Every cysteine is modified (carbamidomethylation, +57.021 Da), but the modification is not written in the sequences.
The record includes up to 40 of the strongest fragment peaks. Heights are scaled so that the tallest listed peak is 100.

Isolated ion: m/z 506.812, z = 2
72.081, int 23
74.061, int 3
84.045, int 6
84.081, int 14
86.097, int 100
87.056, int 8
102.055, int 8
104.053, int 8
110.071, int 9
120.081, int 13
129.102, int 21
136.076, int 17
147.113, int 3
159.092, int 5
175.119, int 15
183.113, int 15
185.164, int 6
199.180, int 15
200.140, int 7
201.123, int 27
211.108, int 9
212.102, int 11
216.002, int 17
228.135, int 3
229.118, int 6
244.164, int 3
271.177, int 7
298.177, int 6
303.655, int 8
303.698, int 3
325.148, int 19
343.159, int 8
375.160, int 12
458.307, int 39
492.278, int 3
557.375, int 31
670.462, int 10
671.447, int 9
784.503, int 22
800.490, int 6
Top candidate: EVNLVGIIR [0.99]
Modifications: none | Formula: C45H81N13O13 | Calculated mass: 1011.6077 Da | Explained intensity: 63% | Bond coverage: 5 of 8 | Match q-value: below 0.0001 | Protein: Uncharacterized RNA methyltransferase SMU_1779c (SMU_1779c, Q8DSK3) | Position in protein: 220-228 | Species: Streptococcus mutans | Observed mass: 1011.609 Da | Residues the ladder does not order: E1-V2, G6-I8
Ion assignments: immonium V 72.081, immonium E-H2O 84.045, immonium L/I 86.097, immonium N 87.056, a1 102.055, y1 175.119, internal NL-CO 200.140, a2 201.123, b2-H2O 211.108, internal NL 228.135, b2 229.118, y2-NH3 271.177, b3-H2O 325.148, b3 343.159, y4 458.307, y5 557.375, y6 670.462, y7 784.503

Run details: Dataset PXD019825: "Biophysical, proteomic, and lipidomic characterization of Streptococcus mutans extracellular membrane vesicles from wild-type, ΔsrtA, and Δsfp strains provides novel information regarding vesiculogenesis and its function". In terms of species, the sample is from Streptococcus mutans serotype C. The sample: material: cytoplasmic membrane; medium: Terleckyj defined medium; genotype: wild type. The peptides result from digestion with trypsin. Acquired on Q Exactive HF.